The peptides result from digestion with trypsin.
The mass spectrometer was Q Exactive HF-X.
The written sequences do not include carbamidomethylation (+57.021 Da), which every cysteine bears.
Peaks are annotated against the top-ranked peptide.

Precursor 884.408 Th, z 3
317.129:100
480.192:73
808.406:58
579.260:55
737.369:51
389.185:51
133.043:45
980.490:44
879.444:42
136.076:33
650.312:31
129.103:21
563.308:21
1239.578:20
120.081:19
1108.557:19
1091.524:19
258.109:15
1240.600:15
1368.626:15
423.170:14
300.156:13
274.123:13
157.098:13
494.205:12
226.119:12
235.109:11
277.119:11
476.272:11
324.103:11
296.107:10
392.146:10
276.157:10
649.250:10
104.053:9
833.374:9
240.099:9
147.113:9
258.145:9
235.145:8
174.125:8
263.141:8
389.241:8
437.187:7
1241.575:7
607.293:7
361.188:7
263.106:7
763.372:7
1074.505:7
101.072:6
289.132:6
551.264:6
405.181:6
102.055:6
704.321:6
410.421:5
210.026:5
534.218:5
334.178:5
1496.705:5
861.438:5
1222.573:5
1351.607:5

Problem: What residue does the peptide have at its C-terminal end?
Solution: K = lysine.

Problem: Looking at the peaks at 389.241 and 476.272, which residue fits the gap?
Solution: Gap of 87.031 observed, consistent with residue mass 87.032 for serine (S).

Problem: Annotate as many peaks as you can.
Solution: 147.113 y1 +K | 276.157 y2 +E | 389.241 y3 +L | 476.272 y4 +S | 563.308 y5 +S | 737.369 y7 +SS | 808.406 y8 +A | 879.444 y9 +A | 980.490 y10 +T | 274.123 b2 +LC | 437.187 b3 +Y | 607.293 b5 +VA | 1239.578 b10 | 1368.626 b11 +E | 129.103 y1-H2O | 258.145 y2-H2O | 861.438 y9-H2O | 300.156 internal ALD | 334.178 internal YVA | 392.146 internal DFE | 405.181 internal FEQ | 423.170 internal CYV | 494.205 internal CYVA | 534.218 internal FEQE | 101.072 immonium Q | 102.055 immonium E | 104.053 immonium M | 120.081 immonium F | 133.043 immonium C(cam) | 136.076 immonium Y

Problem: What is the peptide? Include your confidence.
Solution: LCYVALDFEQEM(+15.99)RTAASSSSLEK
Assignment confidence: highly likely, 90%

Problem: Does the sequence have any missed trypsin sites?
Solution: Cleavage was missed after R13, for a total of 1.